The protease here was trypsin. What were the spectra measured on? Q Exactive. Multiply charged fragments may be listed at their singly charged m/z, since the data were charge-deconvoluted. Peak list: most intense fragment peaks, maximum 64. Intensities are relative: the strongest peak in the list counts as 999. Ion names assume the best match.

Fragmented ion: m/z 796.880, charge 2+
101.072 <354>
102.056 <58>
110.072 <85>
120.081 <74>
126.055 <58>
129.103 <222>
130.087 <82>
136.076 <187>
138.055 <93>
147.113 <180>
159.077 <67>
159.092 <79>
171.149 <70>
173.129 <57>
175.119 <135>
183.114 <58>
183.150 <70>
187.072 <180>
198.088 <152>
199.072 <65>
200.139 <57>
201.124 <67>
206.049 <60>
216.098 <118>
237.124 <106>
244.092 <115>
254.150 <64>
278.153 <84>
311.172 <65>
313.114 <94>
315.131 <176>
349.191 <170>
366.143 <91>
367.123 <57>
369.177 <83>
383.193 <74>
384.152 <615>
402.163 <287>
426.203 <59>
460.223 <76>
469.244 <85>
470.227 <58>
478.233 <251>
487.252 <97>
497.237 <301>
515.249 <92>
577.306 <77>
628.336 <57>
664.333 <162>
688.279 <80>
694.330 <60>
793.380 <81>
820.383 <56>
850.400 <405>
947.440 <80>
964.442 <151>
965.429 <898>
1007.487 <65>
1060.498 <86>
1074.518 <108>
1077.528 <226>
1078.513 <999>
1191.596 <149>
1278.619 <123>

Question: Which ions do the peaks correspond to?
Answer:
- 101.072: imm Q
- 102.056: imm E
- 129.103: y1-H2O
- 130.087: y1-NH3
- 147.113: y1
- 159.077: a2
- 173.129: SI-CO internal
- 183.114: SI-H2O internal
- 187.072: b2
- 198.088: QS-H2O internal
- 201.124: SI internal
- 216.098: QS internal
- 244.092: DQ internal
- 278.153: y2
- 315.131: b3
- 349.191: y3
- 384.152: b4-H2O
- 402.163: b4
- 460.223: y4-H2O
- 478.233: y4
- 487.252: a5
- 497.237: b5-H2O
- 515.249: b5
- 577.306: y5
- 628.336: b6
- 664.333: y6
- 793.380: y7
- 850.400: y8
- 965.429: y9
- 1060.498: y10-H2O
- 1078.513: y10
- 1191.596: y11
- 1278.619: y12

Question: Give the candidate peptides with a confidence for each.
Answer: ADQSILN[Deamidated]GESVEAMK
Probability correct: 99%
Also possible: -

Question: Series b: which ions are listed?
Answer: b2, b3, b4, b5 and b6.

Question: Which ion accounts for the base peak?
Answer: The peak at m/z 1078.513 comes from y10, that is, the last 10 residues (LNGESVEAMK), charge 1+.

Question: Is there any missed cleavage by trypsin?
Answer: None were missed.